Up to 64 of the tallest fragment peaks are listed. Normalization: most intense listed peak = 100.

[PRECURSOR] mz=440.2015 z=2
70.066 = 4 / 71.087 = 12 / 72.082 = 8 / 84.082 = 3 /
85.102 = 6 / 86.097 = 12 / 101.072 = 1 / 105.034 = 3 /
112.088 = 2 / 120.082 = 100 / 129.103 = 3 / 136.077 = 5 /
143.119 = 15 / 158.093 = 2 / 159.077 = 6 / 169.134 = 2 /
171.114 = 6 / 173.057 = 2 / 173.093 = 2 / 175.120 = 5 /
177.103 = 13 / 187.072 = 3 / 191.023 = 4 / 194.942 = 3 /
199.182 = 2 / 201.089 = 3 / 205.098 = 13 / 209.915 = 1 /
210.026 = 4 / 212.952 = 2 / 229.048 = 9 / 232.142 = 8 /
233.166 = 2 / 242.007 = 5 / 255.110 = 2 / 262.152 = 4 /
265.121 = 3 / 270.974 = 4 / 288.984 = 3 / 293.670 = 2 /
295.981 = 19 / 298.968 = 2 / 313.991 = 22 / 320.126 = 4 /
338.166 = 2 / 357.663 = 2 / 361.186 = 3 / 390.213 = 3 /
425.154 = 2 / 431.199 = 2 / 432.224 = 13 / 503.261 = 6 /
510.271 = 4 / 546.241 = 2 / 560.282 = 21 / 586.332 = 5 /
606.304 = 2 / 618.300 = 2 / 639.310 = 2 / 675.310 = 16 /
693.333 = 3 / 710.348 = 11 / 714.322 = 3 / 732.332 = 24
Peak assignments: {"y1": 175.120, "y2": 232.142, "y3": 361.186, "y4": 432.224, "y5": 503.261, "y6": 560.282, "y7": 675.310, "y8": 732.332, "b2": 205.098, "b3": 320.126, "y1-NH3": 158.093, "y8-H2O": 714.322, "y8-H2O++": 357.663, "a2": 177.103, "prec-H2O++": 431.199, "int. EG-CO": 159.077, "int. GD": 173.057, "int. AE-CO": 173.093, "int. EG": 187.072, "int. AE": 201.089, "imm R-NH3": 112.088, "imm F": 120.082}
Top hit: FGDGAAEGR
Confidence: 0.99
Also possible: n/a
Modifications: none | Explained intensity: 54% | Backbone bonds with an ion: 8 of 8 | Measured neutral mass: 878.388 Da | Order taken from the database: none

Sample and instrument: Proteins were subjected to digestion with trypsin. Recorded on Q Exactive.